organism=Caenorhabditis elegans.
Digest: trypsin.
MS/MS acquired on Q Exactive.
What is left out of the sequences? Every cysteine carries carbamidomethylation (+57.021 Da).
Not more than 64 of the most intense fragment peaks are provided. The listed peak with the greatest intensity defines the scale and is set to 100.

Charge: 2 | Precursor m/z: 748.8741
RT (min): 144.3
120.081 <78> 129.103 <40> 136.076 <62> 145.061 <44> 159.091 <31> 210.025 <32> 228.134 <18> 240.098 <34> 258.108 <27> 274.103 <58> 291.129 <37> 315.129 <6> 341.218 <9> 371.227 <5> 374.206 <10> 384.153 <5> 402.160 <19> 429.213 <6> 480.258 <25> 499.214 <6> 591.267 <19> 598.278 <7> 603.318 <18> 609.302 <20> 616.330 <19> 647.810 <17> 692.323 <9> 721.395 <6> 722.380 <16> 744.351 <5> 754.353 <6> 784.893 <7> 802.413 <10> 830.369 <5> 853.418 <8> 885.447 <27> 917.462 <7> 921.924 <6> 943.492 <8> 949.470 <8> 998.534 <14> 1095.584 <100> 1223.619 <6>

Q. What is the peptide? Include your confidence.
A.
1. SGEQPLYLEWFK (very high)

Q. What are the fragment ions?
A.
480.26,y_3
609.30,y_4
722.38,y_5
885.45,y_6
998.53,y_7
1095.58,y_8
145.06,b_2
274.10,b_3
402.16,b_4
499.21,b_5
129.10,y_1-H2O
603.32,y_9-H2O++
384.15,b_4-H2O
240.10,int(EQ-H2O)
258.11,int(EQ)
315.13,int(GEQ)
374.21,int(PLY)
429.21,int(LEW)
616.33,int(PLYLE)
802.41,int(PLYLEW)
120.08,immonium F
136.08,immonium Y
159.09,immonium W

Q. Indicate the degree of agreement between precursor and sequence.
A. By calculation the m/z is 748.8746, which means an error of -0.7 ppm.

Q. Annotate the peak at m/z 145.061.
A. The peak at m/z 145.061 belongs to b_2, i.e. the first 2 residues (SG), charge 1+.